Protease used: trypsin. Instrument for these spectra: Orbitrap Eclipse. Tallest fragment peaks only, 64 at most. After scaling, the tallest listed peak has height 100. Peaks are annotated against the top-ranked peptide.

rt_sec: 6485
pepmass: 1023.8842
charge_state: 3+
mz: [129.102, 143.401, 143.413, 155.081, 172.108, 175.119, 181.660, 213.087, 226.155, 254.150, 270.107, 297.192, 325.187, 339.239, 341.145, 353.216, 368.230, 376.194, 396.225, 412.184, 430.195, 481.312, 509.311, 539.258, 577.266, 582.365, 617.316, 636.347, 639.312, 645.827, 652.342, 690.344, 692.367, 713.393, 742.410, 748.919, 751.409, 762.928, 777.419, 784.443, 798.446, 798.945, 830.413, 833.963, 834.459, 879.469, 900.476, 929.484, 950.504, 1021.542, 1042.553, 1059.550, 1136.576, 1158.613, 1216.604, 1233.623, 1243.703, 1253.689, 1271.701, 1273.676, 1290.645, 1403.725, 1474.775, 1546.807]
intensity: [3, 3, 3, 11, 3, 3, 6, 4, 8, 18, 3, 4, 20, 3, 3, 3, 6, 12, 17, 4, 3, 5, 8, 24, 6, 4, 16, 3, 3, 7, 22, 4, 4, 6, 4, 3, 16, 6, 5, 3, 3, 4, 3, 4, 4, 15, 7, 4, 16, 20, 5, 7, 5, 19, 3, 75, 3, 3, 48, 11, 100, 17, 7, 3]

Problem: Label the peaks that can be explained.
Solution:
y12+: 1290.645
y11+: 1233.623
b13+: 1271.701
y4+: 539.258
y5+: 652.342
int PGVA: 325.187
y9+: 1021.542
b12+: 1158.613
int GPV: 254.150
int PGVAA: 396.225
y13+: 1403.725
y8+: 950.504
y11++: 617.316
y6+: 751.409
y7+: 879.469
y3+: 376.194
int GP: 155.081
int PGVAAL: 509.311
y12++: 645.827
y14+: 1474.775
b11+: 1059.550
b15++: 713.393
b16++: 762.928
y10+: 1136.576
b6+: 582.365
b18++ M+1: 834.459
int PD: 213.087
b18++: 833.963
b17++ M+1: 798.945
int GPD: 270.107
b13-H2O+: 1253.689
int GPDA: 341.145
y11-NH3+: 1216.604
b17++: 798.446
b13++: 636.347
int GPVV: 353.216
y1+: 175.119
a13+: 1243.703

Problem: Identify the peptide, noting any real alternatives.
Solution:
- TKGPVVFGDSAVLPGVAALGPDAAQVIYSNR - near certain

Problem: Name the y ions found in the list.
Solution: y1, y3, y4, y5, y6, y7, y8, y9, y10, y11, y12, y13 and y14.